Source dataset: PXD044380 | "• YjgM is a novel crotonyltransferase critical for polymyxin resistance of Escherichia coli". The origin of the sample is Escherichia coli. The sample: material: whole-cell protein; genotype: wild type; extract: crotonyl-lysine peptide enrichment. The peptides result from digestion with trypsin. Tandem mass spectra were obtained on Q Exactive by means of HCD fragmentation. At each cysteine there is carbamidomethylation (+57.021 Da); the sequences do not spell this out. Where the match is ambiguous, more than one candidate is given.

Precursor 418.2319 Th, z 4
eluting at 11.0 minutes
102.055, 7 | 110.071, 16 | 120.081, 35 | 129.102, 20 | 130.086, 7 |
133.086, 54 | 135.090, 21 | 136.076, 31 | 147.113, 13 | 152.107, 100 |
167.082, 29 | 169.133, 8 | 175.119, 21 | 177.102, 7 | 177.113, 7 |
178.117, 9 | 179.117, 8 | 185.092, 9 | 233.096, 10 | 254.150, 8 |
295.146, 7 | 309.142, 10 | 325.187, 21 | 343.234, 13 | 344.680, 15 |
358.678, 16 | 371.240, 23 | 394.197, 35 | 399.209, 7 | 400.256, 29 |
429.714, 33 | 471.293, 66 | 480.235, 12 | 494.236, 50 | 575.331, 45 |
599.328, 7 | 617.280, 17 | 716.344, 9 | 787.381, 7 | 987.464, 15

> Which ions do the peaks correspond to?
147.11 y1
343.23 y2
400.26 y3
471.29 y4
617.28 b6
309.14 b6^2+
716.34 b7
358.68 b7^2+
787.38 b8
394.20 b8^2+
429.71 b9^2+
987.46 b10
494.24 b10^2+
130.09 y1-NH3
129.10 a2
254.15 GK[Crotonyl] internal
325.19 AGK[Crotonyl] internal
102.06 immonium E
110.07 immonium H

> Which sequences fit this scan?
  GVHEGHVAAEVIAGK[Crotonyl]K (99%)

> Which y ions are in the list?
y1, y2, y3 and y4.

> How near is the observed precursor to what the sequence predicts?
Theoretical m/z 418.2310; mass error +2.2 ppm.